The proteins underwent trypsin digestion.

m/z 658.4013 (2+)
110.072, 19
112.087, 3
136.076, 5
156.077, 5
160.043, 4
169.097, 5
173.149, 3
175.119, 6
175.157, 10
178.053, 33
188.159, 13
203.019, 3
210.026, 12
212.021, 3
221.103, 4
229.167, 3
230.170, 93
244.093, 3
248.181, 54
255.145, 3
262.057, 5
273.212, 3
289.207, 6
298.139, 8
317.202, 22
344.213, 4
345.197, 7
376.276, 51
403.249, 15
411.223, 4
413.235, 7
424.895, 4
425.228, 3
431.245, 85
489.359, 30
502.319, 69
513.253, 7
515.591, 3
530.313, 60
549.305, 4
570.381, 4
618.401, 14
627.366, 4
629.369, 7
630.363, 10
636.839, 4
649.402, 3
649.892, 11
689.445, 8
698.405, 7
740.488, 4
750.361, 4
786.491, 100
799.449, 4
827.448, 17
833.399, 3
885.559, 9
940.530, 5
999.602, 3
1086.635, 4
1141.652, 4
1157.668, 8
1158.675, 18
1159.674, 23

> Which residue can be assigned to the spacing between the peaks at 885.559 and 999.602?
The gap amounts to 114.043; the matching residue is asparagine (N) at residue mass 114.043.

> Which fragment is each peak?
376.276 → y1 +K(tmt)
489.359 → y2 +L
618.401 → y3 +E
689.445 → y4 +A
786.491 → y5 +P
885.559 → y6 +V
999.602 → y7 +N
317.202 → b1 +(tmt)-S
431.245 → b2 +N
530.313 → b3 +V
627.366 → b4 +P
698.405 → b5 +A
827.448 → b6 +E
940.530 → b7 +L
413.235 → b2-H2O
289.207 → a1
403.249 → a2
502.319 → a3
799.449 → a6
649.402 → parent-H2O 2+
649.892 → parent-NH3 2+
169.097 → internal PA
298.139 → internal PAE
411.223 → internal PAEL
230.170 → cleaved tag

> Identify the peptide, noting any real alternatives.
- (tmt)-SNVPAELK(tmt)	0.99

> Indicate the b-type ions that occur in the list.
b1, b2, b3, b4, b5, b6 and b7.

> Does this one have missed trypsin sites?
It has none.